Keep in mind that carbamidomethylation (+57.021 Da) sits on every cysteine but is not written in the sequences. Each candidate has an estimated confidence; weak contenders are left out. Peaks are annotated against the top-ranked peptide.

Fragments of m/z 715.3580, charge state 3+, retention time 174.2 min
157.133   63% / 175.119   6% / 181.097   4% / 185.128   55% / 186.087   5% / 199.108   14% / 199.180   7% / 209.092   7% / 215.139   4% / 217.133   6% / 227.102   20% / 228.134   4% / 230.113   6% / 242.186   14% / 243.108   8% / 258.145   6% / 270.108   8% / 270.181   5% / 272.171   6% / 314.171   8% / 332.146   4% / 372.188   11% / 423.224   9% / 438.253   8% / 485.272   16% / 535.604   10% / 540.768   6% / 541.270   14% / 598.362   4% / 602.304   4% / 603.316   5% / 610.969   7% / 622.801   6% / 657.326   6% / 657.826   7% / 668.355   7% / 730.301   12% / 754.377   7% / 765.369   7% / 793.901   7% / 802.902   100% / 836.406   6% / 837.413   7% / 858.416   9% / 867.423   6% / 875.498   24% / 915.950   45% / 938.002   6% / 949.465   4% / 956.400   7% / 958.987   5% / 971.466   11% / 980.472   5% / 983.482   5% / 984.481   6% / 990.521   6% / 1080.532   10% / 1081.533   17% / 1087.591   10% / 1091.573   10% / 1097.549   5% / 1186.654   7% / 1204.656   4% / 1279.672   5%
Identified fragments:
157.133: a2
185.128: b2
199.108: int. EP-CO
209.092: int. EP-H2O
215.139: int. LT
227.102: int. EP
258.145: y2-H2O
270.108: int. PGD
314.171: b3
423.224: y3
438.253: y7^2+
610.969: y16^3+
668.355: y11^2+
754.377: y13^2+
793.901: y14-H2O^2+
802.902: y14^2+
858.416: y15-H2O^2+
867.423: y15^2+
875.498: y7
915.950: y16^2+
971.466: y17-H2O^2+
980.472: y17^2+
990.521: y8
1091.573: y9
1186.654: y10-H2O
1204.656: y10
Peptide: ALEPEPGDMLTDPQKVFEK
Est. probability: 99%
Next best: none
PTMs: none
Theoretical neutral mass: 2143.0507 Da
Precursor error: +0.7 ppm
Matched intensity: 62%
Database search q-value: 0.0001
Neutral mass: 2143.052 Da
Order taken from the database: A1-L2, G7-D8, P13-V16, F17-K19

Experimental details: Conditions of this sample: organism: Synechococcus; treatment: cyanophage infection. Digested with trypsin. For these measurements the instrument was Q Exactive and fragmentation was done by HCD.